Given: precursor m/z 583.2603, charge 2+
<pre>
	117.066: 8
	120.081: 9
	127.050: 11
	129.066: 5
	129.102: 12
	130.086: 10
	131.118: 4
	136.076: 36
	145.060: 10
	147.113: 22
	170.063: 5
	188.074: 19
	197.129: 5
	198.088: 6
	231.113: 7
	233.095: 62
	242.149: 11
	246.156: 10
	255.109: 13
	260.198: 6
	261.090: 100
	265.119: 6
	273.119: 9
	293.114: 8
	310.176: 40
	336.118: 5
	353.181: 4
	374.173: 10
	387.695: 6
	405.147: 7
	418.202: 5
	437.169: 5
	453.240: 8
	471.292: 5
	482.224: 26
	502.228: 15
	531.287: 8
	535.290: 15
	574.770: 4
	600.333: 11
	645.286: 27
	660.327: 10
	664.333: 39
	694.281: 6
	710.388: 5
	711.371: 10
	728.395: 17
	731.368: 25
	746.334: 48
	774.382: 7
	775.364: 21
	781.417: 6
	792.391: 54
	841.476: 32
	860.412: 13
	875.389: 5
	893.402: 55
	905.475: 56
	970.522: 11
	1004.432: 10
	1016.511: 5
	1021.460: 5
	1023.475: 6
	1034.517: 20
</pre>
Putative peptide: GSQFTYGDYK
ID confidence: 99%
Competing matches: none in contention
Modified residues: none; Molecular formula: C53H72N12O18; Theoretical neutral mass: 1164.5088 Da; Intensity explained: 36%; Backbone bonds with an ion: 7 of 9; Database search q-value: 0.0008; Species: Rattus norvegicus; Precursor neutral mass: 1164.506 Da; Order not fixed by the main ion series: G1-S2, G7-D8
Fragment matches: 147.113 y1; 310.176 y2; 482.224 y4; 645.286 y5; 746.334 y6; 893.402 y7; 1021.460 y8; 145.060 b2; 273.119 b3; 129.102 y1-H2O; 130.086 y1-NH3; 875.389 y7-H2O; 1004.432 y8-NH3; 502.228 y8-H2O²⁺; 127.050 b2-H2O; 255.109 b3-H2O; 117.066 a2; 336.118 YGD internal; 437.169 TYGD internal; 120.081 imm(F); 136.076 imm(Y)

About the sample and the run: The sample under study is from Rattus norvegicus. The proteins underwent trypsin digestion. Instrument: Orbitrap Fusion; fragmentation: HCD.